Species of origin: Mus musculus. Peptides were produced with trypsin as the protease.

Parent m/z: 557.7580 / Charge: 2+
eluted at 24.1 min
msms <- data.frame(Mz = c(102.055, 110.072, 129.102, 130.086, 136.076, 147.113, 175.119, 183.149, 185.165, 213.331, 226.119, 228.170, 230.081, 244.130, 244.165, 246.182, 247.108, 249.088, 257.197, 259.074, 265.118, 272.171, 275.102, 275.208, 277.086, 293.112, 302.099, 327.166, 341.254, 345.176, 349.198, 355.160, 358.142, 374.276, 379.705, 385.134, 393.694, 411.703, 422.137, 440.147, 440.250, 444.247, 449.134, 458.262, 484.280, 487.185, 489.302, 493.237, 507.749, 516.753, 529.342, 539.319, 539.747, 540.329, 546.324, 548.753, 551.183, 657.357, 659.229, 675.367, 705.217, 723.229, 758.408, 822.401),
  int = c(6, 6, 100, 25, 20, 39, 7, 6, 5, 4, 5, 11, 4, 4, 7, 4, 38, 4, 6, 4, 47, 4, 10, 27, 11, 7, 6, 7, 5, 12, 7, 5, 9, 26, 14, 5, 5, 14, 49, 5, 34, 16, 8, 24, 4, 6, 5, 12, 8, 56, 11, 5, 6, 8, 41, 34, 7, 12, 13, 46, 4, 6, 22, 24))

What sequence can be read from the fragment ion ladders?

Precursor (2+) at m/z 557.7580: neutral mass 1113.501 Da.

y fragments, read from the C-terminus, starting with one water and one proton (19.018):
y1 147.113: +128.095 = K
y2 275.208: +128.095 = K
y3 374.276: +99.068 = V
y4 489.302: +115.026 = D
y5 546.324: +57.022 = G
y6 675.367: +129.043 = E
y7 822.401: +147.034 = M(+15.99)
From the last y ion to the intact peptide (MH+): 292.11 = a gap consistent with E + Y

b series, read from the N-terminus, starting from a proton (1.007):
b2 293.112: +292.105 = a gap consistent with E + Y
b3 440.147: +147.035 = M(+15.99)

Combined: [gap 292.105]M(ox)EGDVKK. These steps give only the mass of each gap.

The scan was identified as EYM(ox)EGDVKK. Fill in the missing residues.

EY accounts for the 292.105 gap (calc. 292.106).
The whole peptide comes to 1113.501 Da, against 1113.501 measured.

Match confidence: 0.99
Assigned peaks: a1 at 102.055, y1-H2O at 129.102, y1-NH3 at 130.086, imm. Y at 136.076, y1 at 147.113, internal VK at 228.170, internal M(ox)E-CO at 249.088, y2-H2O at 257.197, internal M(ox)E-H2O at 259.074, a2 at 265.118, b2-H2O at 275.102, y2 at 275.208, internal M(ox)E at 277.086, b2 at 293.112, internal EGD at 302.099, y3 at 374.276, y7-CH4SO 2+ at 379.705, y7 2+ at 411.703, b3-H2O at 422.137, b3 at 440.147, internal M(ox)EGD at 449.134, y4 at 489.302, y8 2+ at 493.237, y5 at 546.324, precursor-H2O 2+ at 548.753, b4-H2O at 551.183, y6-H2O at 657.357, y6 at 675.367, b6-H2O at 723.229, y7-CH4SO at 758.408, y7 at 822.401